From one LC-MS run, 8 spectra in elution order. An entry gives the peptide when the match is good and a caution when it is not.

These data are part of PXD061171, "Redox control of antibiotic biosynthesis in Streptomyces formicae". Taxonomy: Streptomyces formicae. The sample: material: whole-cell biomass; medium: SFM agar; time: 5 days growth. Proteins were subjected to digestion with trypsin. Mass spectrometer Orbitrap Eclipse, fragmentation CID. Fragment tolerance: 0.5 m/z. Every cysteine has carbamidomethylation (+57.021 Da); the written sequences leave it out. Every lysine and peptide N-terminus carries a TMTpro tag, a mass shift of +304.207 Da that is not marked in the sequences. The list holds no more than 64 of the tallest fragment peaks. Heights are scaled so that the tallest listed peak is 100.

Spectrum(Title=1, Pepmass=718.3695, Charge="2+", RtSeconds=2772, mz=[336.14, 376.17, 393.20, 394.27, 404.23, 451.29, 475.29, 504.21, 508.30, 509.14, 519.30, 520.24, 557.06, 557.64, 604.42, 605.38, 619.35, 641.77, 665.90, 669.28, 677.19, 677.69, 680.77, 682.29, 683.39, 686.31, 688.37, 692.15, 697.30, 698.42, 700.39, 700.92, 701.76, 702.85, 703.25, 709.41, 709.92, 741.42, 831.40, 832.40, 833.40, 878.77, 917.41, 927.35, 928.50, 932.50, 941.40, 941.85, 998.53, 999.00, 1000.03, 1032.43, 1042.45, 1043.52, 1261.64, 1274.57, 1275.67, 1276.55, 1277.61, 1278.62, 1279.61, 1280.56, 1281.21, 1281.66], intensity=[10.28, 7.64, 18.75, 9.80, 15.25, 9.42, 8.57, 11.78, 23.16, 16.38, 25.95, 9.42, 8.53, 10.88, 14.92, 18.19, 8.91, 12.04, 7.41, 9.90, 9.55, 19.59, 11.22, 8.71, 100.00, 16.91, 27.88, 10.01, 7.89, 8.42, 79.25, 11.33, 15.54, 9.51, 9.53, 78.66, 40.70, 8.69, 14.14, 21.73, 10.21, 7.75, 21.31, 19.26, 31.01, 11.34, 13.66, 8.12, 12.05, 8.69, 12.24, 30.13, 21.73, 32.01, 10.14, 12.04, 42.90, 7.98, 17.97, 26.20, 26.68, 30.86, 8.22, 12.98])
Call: VAEHADDAFR with an M+1 precursor (high, 99%)
Cleavages seen: 6 of 9
Protein's organism: Streptomyces formicae
Stretches of unproven order: A5-D6, A8-R10
Peaks accounted for:
y3	393.20
y4	508.30
y7	831.40
b1	404.23
b2	475.29
b3	604.42
b4	741.42
b6	927.35
b7	1042.45

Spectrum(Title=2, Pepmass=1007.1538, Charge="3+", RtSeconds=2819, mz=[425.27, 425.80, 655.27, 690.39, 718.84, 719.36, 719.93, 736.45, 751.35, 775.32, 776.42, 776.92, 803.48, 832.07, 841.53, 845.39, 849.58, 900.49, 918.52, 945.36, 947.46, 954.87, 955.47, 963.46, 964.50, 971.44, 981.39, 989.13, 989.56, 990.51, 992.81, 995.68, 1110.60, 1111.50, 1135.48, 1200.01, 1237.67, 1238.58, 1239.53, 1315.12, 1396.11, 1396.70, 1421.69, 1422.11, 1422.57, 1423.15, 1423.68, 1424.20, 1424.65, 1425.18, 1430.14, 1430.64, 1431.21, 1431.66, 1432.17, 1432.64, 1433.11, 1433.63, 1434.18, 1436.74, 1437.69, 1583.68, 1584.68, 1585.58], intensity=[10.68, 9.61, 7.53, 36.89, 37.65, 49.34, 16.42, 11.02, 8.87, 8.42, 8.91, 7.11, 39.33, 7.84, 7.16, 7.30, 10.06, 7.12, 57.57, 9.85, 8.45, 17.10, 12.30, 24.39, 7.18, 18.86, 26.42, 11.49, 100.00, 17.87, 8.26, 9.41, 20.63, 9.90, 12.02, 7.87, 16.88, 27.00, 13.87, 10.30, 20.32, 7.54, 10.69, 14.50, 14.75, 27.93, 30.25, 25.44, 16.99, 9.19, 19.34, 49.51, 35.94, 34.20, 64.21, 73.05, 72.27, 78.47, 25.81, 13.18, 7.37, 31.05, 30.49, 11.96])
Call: STEETEEQTQ(+0.98)DAQGSEDLKER (low, 60%); alternatively STEETEEQ(+0.98)TQDAQGSEDLKER (very low, 30%)
These differ only in where the modification sits.
Protein's organism: Streptomyces formicae
Peaks accounted for under the best match:
y3	736.45
y4	849.58
y4^2	425.27
y8	1237.67
y10	1436.74
y10^2	719.36
y11^2	776.42
y14^2	955.47
y17^2	1135.48
y18^2	1200.01
b4	751.35
b6	981.39
b7	1110.60
b8	1238.58
b11	1583.68
b20^2	1423.15
y12-H2O^2	832.07
b6-H2O	963.46
b7 isotope	1111.50
b8 isotope	1239.53
y10 isotope	1437.69
b11 isotope	1584.68

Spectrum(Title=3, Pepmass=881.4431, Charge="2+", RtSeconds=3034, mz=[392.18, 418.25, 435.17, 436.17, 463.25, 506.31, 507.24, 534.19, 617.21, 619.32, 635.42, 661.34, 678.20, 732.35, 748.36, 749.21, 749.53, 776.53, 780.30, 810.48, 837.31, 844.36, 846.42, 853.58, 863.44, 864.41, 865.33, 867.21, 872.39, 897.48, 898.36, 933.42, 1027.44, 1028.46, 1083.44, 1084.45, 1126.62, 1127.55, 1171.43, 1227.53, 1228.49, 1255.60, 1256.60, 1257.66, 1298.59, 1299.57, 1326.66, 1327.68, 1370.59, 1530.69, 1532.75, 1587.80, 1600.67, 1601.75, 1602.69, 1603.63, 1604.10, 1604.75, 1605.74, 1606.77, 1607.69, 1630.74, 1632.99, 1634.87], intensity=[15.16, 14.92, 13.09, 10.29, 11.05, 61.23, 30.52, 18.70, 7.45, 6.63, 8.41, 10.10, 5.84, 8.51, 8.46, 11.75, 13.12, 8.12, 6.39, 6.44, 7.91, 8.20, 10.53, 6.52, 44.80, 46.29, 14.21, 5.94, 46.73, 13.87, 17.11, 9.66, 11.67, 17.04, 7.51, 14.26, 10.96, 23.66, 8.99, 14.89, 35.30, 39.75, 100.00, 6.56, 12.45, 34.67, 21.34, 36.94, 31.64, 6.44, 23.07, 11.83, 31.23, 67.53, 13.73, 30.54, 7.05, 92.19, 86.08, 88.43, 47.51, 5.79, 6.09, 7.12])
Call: SAAGSGEYVEAPYR with an M+1 precursor (high, 99%)
Cleavages seen: 9 of 13
Stretches of unproven order: G4-S5, G6-E7, P12-R14
Peaks accounted for:
y3	435.17
y5	635.42
y7	897.48
y9	1083.44
y11	1227.53
y12	1298.59
b1	392.18
b2	463.25
b3	534.19
b7	864.41
b8	1027.44
b9	1126.62
b10	1255.60
b11	1326.66
y3-NH3	418.25
y5-H2O	617.21
b5-NH3	661.34
b7-H2O	846.42
a3 or y4	506.31
prec-H2O^2	872.39
b7 isotope	865.33

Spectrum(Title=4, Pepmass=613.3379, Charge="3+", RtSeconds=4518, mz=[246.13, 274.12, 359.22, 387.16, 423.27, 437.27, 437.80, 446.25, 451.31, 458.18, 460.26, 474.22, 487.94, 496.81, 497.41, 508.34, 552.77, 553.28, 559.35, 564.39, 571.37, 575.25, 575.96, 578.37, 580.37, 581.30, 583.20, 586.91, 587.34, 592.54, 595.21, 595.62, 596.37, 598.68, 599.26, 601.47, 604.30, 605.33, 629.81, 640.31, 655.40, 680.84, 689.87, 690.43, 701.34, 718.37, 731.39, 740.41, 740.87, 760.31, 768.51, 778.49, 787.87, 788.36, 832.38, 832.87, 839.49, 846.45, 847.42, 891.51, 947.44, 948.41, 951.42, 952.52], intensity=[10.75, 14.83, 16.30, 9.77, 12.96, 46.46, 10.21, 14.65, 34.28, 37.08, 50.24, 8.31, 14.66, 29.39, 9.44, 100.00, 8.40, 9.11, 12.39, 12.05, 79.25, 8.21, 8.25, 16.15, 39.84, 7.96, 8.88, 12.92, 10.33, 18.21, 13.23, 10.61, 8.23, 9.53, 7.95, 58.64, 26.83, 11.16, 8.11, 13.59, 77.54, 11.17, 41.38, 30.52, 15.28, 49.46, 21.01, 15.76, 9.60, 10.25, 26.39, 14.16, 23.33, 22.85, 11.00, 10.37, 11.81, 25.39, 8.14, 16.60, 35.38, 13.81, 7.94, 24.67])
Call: FGAPTITN(+0.98)DGVTIAR (high, 98%)
Cleavages seen: 10 of 14
Stretches of unproven order: F1-A3, P4-T5, D9-G10
Peaks accounted for:
y2	246.13
y3	359.22
y4	460.26
y5	559.35
y7	731.39
y8	846.45
y9	947.44
y9^2	474.22
y12^2	629.81
b3	580.37
b5	778.49
b6	891.51
b7^2	496.81
b10^2	640.31
b11^2	689.87
b12^2	740.41
b14^2	832.38
y6-NH3	599.26
b7-H2O^2	487.94
y8 isotope	847.42
y9 isotope	948.41

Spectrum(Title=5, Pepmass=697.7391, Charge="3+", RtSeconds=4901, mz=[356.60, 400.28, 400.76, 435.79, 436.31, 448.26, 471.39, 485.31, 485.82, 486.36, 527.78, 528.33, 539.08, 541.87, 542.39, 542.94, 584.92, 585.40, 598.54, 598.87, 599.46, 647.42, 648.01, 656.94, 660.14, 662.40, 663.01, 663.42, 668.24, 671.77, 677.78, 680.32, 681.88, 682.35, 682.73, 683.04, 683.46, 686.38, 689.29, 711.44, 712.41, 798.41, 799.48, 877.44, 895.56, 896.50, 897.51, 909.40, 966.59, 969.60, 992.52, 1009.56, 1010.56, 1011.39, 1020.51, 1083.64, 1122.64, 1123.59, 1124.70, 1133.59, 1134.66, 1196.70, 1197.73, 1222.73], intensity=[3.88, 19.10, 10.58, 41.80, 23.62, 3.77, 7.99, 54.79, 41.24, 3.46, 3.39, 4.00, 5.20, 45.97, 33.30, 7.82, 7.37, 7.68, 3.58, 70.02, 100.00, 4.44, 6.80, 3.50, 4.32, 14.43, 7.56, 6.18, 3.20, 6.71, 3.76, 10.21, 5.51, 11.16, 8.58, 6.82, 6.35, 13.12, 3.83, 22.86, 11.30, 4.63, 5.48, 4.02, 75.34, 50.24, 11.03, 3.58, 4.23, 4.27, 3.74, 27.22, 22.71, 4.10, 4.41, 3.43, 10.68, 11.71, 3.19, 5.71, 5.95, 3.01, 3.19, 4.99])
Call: PLFHAVLNPSPPLTQR (high, 99%)
Cleavages seen: 8 of 15
Protein's organism: Streptomyces formicae
Stretches of unproven order: P1-F3, P11-R16
Peaks accounted for:
y6	711.44
y7	798.41
y8	895.56
y8^2	448.26
y9	1009.56
y10	1122.64
b3	662.40
b4	799.48
b5^2	435.79
b6	969.60
b6^2	485.31
b7^2	541.87
b8	1196.70
b8^2	598.87
y9-NH3	992.52
b10-NH3^2 or b10-H2O^2	682.35
y6 isotope	712.41
y8 isotope	896.50

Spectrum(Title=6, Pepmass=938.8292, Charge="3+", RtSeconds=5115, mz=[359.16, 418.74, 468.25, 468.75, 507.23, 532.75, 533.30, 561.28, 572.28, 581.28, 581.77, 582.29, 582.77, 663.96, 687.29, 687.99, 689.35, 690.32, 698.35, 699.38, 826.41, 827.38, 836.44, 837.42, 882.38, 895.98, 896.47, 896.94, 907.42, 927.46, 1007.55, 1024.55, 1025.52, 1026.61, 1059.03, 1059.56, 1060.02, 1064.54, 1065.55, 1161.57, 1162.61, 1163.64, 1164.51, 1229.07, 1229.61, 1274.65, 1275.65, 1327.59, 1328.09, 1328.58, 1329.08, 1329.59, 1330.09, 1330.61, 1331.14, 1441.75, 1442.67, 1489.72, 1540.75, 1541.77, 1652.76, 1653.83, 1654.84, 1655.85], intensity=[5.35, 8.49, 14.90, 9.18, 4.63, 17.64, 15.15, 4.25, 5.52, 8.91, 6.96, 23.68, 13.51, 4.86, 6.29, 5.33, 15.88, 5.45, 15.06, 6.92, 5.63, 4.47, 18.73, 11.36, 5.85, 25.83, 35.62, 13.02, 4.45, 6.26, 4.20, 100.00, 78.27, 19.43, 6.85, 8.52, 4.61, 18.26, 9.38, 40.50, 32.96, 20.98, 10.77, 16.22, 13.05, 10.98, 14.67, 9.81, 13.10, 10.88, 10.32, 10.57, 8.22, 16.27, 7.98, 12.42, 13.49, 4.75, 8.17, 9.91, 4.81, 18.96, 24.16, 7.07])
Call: GAQQFVEVYDVIHPTQPLESPR (high, 99%)
Cleavages seen: 14 of 21
Protein's organism: Streptomyces formicae
Stretches of unproven order: G1-Q3, T15-Q16, P17-E19, S20-R22
Peaks accounted for:
y3	359.16
y6	698.35
y8	927.46
y9	1024.55
y10	1161.57
y10^2	581.28
y11	1274.65
y12^2	687.29
b3	561.28
b4	689.35
b5	836.44
b5^2	418.74
b6^2	468.25
b7	1064.54
b7^2	532.75
b8^2	582.29
b9^2	663.96
b10	1441.75
b11	1540.75
b12	1653.83
b13^2	896.47
b16^2	1059.03
b19^2	1229.07
y9-NH3	1007.55
a3	533.30
a6	907.42
b4 isotope	690.32
y6 isotope	699.38
b5 isotope	837.42
y9 isotope	1025.52
b7 isotope	1065.55
y10 isotope	1162.61
b10 isotope	1442.67
b12 isotope	1654.84

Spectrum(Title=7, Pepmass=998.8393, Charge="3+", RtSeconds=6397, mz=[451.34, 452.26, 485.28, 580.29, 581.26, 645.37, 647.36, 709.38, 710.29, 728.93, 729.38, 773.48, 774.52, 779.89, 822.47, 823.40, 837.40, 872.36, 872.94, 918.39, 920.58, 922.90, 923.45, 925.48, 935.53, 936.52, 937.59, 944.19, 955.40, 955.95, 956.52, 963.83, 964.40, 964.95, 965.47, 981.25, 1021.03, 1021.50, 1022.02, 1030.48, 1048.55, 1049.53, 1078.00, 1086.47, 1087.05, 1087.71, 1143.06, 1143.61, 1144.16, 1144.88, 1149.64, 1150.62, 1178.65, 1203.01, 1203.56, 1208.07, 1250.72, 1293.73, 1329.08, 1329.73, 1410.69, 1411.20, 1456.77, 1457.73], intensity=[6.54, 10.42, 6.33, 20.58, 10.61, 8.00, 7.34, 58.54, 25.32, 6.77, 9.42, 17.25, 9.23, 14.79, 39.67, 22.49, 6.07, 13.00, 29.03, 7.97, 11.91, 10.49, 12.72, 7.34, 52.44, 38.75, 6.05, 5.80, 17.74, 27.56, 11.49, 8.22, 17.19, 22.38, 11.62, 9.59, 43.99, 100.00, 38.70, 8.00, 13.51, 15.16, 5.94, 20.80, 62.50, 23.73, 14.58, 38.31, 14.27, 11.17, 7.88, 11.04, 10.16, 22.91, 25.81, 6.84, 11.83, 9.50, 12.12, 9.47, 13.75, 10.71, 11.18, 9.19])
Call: NILQFEEDYTDATTILLEQNYR with an M+1 precursor (very low, 25%)
Peaks accounted for:
y3	452.26
y4	580.29
y5	709.38
y6	822.47
y7	935.53
y8	1048.55
y9	1149.64
y10	1250.72
b3	645.37
b4	773.48
b5	920.58
b6	1049.53
b7	1178.65
b8	1293.73
b8^2	647.36
b9	1456.77
b9^2	728.93
b11^2	837.40
b12^2	872.36
b13^2	923.45
b16^2	1087.05
b17^2	1143.06
b21^2	1410.69
y7-NH3	918.39
b15-H2O^2	1021.03
a7	1150.62
y5 isotope	710.29
b4 isotope	774.52
y6 isotope	823.40
y7 isotope	936.52
b9 isotope	1457.73

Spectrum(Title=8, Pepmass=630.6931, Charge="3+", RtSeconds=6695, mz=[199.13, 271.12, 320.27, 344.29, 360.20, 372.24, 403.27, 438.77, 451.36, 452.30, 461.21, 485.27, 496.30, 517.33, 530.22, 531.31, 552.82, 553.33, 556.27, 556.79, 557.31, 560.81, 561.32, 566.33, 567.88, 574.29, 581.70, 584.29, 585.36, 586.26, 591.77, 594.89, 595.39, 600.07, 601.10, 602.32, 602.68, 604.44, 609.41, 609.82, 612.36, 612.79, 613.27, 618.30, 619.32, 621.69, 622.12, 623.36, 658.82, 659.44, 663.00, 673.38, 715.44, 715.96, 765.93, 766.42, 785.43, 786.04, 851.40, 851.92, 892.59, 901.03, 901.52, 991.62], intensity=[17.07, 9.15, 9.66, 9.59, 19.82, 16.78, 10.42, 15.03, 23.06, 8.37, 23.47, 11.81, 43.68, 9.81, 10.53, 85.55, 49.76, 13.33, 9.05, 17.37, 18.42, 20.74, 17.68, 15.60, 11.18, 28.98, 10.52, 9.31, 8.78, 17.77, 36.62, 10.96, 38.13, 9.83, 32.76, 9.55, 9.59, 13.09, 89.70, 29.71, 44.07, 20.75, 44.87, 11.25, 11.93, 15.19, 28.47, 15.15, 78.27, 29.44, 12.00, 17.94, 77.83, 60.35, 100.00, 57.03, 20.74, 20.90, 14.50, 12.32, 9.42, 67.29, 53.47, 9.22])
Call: NLSWADLLVLTGNVA (fairly high, 90%)
Cleavages seen: 9 of 14
Protein's organism: Streptomyces formicae
Stretches of unproven order: N1-S3, W4-D6, G12-N13
Peaks accounted for:
y4	360.20
y5	461.21
y6	574.29
y7	673.38
b3	619.32
b6	991.62
b7^2	552.82
b8^2	609.41
b9^2	658.82
b10^2	715.44
b11^2	765.93
b13^2	851.40
b14^2	901.03
y6-H2O	556.27
y6-NH3	557.31